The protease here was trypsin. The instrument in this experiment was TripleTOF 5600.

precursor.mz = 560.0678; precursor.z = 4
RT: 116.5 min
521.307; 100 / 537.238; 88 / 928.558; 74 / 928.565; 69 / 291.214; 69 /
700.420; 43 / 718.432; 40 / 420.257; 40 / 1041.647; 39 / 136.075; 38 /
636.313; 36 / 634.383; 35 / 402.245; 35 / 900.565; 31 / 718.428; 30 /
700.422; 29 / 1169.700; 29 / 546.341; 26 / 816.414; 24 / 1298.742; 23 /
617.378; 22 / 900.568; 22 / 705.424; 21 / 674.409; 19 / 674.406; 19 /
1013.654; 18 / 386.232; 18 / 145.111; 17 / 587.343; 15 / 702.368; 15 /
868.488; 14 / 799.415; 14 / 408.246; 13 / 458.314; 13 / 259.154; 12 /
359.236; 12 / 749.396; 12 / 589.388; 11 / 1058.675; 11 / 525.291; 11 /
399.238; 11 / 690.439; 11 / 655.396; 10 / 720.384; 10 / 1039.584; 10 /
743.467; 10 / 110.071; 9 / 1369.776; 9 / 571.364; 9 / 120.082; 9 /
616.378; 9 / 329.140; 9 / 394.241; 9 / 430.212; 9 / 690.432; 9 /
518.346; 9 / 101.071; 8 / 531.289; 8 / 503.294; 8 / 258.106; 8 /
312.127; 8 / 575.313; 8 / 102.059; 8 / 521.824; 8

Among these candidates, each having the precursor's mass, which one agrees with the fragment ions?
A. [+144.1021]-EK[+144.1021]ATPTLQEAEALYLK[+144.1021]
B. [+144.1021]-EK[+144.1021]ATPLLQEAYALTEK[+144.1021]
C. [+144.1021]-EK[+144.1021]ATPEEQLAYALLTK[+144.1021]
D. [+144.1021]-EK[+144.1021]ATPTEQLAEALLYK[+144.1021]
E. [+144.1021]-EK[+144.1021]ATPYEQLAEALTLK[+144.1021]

The answer is B. Matched fragment ions of the b and y series: 5 for A, 15 for B, 5 for C, 5 for D and 5 for E.

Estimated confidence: 0.99
Peaks accounted for:
521.307,y(3)
928.565,b(6)
291.214,y(1)
718.432,b(4)
420.257,y(2)
1041.647,b(7)
136.075,imm. Y
634.383,y(4)
402.245,y(2)-18
700.422,b(4)-18
1169.700,b(8)
546.341,b(2)
1298.742,b(9)
617.378,b(3)
900.568,a(6)
705.424,y(5)
1013.654,a(7)
868.488,y(6)
408.246,b(5)^2+
589.388,a(3)
399.238,b(5)-18^2+
1369.776,b(10)
616.378,y(4)-18
690.432,a(4)
518.346,a(2)
101.071,imm. Q
503.294,y(3)-18
258.106,int(QE)